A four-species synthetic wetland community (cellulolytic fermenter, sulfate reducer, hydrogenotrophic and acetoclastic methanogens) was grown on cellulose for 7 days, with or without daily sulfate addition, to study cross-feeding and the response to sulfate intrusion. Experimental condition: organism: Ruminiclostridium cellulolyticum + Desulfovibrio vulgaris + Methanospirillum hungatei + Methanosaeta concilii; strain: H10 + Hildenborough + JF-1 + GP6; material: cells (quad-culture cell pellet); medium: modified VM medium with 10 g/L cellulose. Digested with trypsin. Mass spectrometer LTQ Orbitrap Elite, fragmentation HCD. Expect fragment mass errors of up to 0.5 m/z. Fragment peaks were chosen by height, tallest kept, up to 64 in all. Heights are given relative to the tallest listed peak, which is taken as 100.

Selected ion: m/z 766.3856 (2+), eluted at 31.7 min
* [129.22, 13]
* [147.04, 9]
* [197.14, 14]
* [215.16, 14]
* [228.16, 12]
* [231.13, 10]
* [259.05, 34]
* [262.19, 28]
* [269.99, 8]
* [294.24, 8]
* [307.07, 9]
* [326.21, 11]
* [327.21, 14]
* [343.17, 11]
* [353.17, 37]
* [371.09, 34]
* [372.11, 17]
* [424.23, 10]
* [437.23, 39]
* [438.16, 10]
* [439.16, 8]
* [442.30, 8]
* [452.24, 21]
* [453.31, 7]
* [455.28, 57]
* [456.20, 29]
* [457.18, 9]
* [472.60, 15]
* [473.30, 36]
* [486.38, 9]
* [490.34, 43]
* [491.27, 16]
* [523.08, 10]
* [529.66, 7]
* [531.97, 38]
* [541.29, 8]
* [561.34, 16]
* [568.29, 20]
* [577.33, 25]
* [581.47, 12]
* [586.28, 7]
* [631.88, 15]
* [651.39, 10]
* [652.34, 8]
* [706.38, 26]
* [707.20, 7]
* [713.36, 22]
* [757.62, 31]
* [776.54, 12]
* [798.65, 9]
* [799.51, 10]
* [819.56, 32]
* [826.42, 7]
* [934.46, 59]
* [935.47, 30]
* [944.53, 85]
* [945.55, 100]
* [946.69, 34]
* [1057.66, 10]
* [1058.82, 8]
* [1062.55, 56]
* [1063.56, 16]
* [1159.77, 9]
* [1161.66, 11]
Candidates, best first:
1) [Gln->pyro-Glu]-QSATVKDIESVESR, confident, 99%
Molecular formula: C63H106N18O26
Calculated monoisotopic mass: 1530.7526 Da
Error: +2.7 ppm
Intensity explained: 47%
Bond coverage: 9 of 13
Organism: Ruminiclostridium cellulolyticum
Observed mass: 1530.757 Da
Residues whose order the peaks leave open: Q1-A3, V11-E12, S13-R14
Interpreted peaks: {"262.19": "y2", "490.34": "y4", "577.33": "y5", "706.38": "y6", "819.56": "y7", "934.46": "y8", "1062.55": "y9", "531.97": "y9++", "1161.66": "y10", "631.88": "y11++", "269.99": "b3", "371.09": "b4", "713.36": "b7", "826.42": "b8", "473.30": "y4-NH3", "353.17": "b4-H2O", "452.24": "b5-H2O", "343.17": "a4", "442.30": "a5", "581.47": "y10++ or b6-NH3", "757.62": "precursor-H2O++", "491.27": "y4 isotope", "707.20": "y6 isotope", "935.47": "y8 isotope", "1063.56": "y9 isotope"}